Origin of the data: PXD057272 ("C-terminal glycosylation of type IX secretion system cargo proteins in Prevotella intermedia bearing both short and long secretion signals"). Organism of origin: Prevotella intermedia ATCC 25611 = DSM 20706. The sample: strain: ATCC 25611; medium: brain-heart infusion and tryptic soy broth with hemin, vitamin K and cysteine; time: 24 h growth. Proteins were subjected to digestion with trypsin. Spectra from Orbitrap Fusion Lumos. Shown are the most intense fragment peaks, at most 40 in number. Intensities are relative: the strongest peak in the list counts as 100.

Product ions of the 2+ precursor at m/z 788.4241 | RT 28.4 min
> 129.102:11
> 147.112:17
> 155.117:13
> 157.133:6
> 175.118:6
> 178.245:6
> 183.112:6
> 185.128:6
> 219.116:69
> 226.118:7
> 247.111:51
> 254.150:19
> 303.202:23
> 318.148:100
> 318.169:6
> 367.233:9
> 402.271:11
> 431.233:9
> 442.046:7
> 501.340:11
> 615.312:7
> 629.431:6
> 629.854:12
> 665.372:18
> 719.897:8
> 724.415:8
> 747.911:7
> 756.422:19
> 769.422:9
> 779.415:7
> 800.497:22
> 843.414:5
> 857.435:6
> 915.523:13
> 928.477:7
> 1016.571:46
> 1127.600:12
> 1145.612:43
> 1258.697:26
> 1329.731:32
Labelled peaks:
147.112 y1 +K
303.202 y3 +GV
402.271 y4 +V
501.340 y5 +V
629.431 y6 +K
800.497 y8 +GN
915.523 y9 +D
1016.571 y10 +T
1145.612 y11 +E
1258.697 y12 +L
629.854 y12++
1329.731 y13 +A
665.372 y13++
247.111 b2 +M[+15.9949]V
318.148 b3 +A
431.233 b4 +L
129.102 y1-H2O
1127.600 y11-H2O
183.112 b2-CH4SO
254.150 b3-CH4SO
367.233 b4-CH4SO
219.116 a2
756.422 parent-CH4SO++
779.415 parent-H2O++
157.133 internal AL-CO
185.128 internal AL
Best hit: M[+15.9949]VALETDGNKVVGVK
Estimated probability: 99%
Modified residues: oxidation on M1
Elemental formula: C67H118N18O23S
Mass error: -0.1 ppm
Share of listed intensity explained: 86%
Measured neutral mass: 1574.834 Da